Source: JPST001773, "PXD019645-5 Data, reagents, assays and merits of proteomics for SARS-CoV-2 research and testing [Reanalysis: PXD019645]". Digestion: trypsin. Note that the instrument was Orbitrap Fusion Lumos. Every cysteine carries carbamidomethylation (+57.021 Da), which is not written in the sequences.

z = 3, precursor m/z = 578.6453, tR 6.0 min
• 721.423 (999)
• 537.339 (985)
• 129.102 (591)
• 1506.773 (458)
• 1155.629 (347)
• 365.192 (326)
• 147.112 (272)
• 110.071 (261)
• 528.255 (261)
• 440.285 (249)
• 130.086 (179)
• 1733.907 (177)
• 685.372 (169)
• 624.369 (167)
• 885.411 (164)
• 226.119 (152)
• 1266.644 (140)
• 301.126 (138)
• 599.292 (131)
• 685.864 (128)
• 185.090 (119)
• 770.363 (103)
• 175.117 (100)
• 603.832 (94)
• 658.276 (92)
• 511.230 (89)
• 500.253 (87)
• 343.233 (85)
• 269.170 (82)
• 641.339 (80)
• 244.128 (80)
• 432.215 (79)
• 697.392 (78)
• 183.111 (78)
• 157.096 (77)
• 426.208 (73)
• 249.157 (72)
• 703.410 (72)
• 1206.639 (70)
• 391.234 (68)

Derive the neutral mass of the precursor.
1732.914 Da, where the mass equals 3 times (m/z − 1.00728).

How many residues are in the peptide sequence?
15 residues in total.

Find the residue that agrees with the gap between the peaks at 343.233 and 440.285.
The spacing comes out at 97.052. That corresponds to proline (P), residue mass 97.053.

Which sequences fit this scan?
LNHYLEDKPSPPPVK (confident)

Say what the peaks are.
721.423 is y7 | 537.339 is y5 | 129.102 is y1-H2O | 365.192 is b3 | 147.112 is y1 | 110.071 is Imm-H | 528.255 is b4 | 440.285 is y4 | 130.086 is y1-NH3 | 1733.907 is parent | 685.372 is y12^2 | 624.369 is y6 | 885.411 is b7 | 301.126 is internal HY | 599.292 is b10^2 | 185.090 is internal PS | 603.832 is y11^2 | 511.230 is b4-NH3 | 343.233 is y3 | 269.170 is y5^2 | 641.339 is b5 | 244.128 is internal DK | 157.096 is internal PS-CO | 703.410 is y7-H2O | 391.234 is internal PPPV

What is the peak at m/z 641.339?
The m/z 641.339 peak is b5, meaning the first 5 residues (LNHYL), charge 1+.

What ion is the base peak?
m/z 721.423, ion y7, the last 7 residues (PSPPPVK), charge 1+.

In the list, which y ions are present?
y1, y3, y4, y5, y6, y7, y11 and y12.

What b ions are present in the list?
b3, b4, b5, b7 and b10.